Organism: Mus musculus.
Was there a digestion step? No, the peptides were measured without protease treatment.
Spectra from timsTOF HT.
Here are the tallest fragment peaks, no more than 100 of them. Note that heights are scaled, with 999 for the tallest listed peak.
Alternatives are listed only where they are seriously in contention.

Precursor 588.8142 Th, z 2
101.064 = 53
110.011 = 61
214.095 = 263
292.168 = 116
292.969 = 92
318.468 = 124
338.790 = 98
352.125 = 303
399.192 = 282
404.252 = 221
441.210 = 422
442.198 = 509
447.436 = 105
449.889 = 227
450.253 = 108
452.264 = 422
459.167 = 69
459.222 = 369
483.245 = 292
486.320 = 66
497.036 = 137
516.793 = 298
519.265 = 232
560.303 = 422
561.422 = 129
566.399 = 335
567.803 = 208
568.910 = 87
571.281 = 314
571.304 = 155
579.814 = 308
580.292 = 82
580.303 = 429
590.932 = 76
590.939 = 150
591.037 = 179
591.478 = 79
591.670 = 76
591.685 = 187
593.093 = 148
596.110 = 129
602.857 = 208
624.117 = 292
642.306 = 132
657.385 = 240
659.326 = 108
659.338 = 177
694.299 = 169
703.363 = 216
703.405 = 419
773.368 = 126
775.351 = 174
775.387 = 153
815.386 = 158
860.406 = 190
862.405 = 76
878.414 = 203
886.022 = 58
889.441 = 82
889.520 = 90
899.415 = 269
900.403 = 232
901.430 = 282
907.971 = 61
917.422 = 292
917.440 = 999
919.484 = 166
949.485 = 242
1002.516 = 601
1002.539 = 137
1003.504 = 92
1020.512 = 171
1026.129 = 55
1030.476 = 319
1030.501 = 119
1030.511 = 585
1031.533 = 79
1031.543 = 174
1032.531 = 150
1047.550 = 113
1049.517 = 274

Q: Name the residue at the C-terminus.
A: That is lysine (K).

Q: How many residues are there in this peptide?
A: Its length is 11 residues.

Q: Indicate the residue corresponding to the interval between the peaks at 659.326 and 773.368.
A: It works out to 114.042, which fits asparagine (N) (residue mass 114.043).

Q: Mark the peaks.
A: 404.252: y4 | 949.485: y9 | 1020.512: y10 +A | 659.326: b6 | 773.368: b7 +N | 860.406: b8 +S | 917.422: b9 +G | 459.222: b9++ | 1030.511: b10 +I | 1002.516: y10-H2O | 1003.504: y10-NH3 | 642.306: b6-NH3 | 899.415: b9-H2O | 900.403: b9-NH3 | 579.814: parent-H2O++ | 580.303: parent-NH3++

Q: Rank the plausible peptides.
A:
- RAQTMANSGIK | high, 99%

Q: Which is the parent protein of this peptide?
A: Aminoacyl tRNA synthase complex-interacting multifunctional protein 1 (Aimp1, P31230), residues 300 to 310.

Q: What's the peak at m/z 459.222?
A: You are looking at b9++ at m/z 459.222, which corresponds to the first 9 residues (RAQTMANSG), charge 2+.

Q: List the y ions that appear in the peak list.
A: y4, y9 and y10.